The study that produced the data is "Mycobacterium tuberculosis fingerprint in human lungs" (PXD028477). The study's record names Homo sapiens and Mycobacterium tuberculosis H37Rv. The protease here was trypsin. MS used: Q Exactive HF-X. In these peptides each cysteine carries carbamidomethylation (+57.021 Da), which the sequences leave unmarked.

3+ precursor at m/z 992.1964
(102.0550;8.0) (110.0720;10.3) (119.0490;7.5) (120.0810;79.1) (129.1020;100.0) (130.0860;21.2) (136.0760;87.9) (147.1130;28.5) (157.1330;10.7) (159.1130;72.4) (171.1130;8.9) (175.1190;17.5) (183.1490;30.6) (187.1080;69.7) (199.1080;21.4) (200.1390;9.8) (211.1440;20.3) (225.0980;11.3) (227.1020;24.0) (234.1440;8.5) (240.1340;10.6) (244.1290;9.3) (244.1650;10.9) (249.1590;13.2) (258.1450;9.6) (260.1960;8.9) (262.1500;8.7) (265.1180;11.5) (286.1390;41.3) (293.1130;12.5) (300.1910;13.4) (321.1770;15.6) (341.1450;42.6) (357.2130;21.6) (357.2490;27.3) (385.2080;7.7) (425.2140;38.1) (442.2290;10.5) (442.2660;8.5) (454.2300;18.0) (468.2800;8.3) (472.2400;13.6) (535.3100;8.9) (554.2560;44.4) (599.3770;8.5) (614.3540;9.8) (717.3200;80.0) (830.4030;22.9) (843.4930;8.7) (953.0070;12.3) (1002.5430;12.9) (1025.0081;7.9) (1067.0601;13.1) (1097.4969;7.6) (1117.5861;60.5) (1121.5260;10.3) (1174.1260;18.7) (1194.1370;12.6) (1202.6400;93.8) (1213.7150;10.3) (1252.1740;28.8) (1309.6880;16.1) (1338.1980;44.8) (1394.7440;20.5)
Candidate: SVLGDVGITEVFSDRADLSGITKEQPLK
Certainty: high
Modified residues: none; Chemical formula: C130H216N34O45; Monoisotopic mass: 2973.5659 Da; Cleavages seen: 16 of 27; Protein: Alpha-1-antiproteinase (SERPINA1, P34955); Protein positions: 323-350; Protein's organism: Bos taurus; Measured neutral mass: 2973.567 Da; Order taken from the database: S1-V2, F12-D17, L18-I21, T22-K23, E24-Q25
Fragment annotation: {"imm E": 102.0550, "imm F": 120.0810, "y1-H2O": 129.1020, "y1-NH3": 130.0860, "y1": 147.1130, "a2": 159.1130, "int(LG)": 171.1130, "int(PL-CO)": 183.1490, "b2": 187.1080, "int(PL)": 211.1440, "int(KE-H2O)": 240.1340, "int(KE)": 258.1450, "y2": 260.1960, "int(LGD)": 286.1390, "b3": 300.1910, "b4": 357.2130, "y3": 357.2490, "int(VLGD)": 385.2080, "b5-H2O": 454.2300, "y4-NH3": 468.2800, "b5": 472.2400, "y5": 614.3540, "y7": 843.4930, "y17++": 953.0070, "y18++": 1002.5430, "y19++": 1067.0601, "y20++": 1117.5861, "y21++": 1174.1260, "y22-NH3++": 1194.1370, "y22++": 1202.6400, "y11": 1213.7150, "y23++": 1252.1740, "y25++": 1338.1980, "y26++": 1394.7440}